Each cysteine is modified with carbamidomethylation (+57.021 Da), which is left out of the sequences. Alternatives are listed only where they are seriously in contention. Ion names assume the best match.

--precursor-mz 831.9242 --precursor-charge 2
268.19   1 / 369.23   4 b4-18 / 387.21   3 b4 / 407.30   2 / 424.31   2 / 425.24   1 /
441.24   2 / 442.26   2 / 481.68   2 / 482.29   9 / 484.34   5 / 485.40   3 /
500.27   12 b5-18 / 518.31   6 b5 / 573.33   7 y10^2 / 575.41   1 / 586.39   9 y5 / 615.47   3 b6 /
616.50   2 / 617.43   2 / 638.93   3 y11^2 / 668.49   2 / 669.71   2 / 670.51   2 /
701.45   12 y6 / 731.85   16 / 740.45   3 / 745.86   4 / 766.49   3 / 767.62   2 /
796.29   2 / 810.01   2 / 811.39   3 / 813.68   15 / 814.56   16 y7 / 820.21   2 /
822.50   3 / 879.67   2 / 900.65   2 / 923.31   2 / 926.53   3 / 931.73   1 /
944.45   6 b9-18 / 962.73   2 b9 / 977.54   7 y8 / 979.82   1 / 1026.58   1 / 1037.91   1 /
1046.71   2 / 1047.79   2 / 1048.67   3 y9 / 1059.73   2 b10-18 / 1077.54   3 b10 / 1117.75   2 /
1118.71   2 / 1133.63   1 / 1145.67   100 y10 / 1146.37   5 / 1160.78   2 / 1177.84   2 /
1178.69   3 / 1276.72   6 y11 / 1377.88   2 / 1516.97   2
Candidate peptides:
1. ATLTMPAYIDPENVK | 0.99
Modifications: none; Monoisotopic mass: 1661.8335 Da; Mass error: +0.2 ppm; Explained intensity: 61%; Taxon: Staphylococcus aureus; Neutral mass: 1661.834 Da

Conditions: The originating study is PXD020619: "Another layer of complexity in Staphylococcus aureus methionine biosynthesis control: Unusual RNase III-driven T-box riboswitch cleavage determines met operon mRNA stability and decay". The sample was prepared from Staphylococcus aureus subsp. aureus str. Newman. Protease: trypsin. Fragment m/z values are accurate only to about 0.5.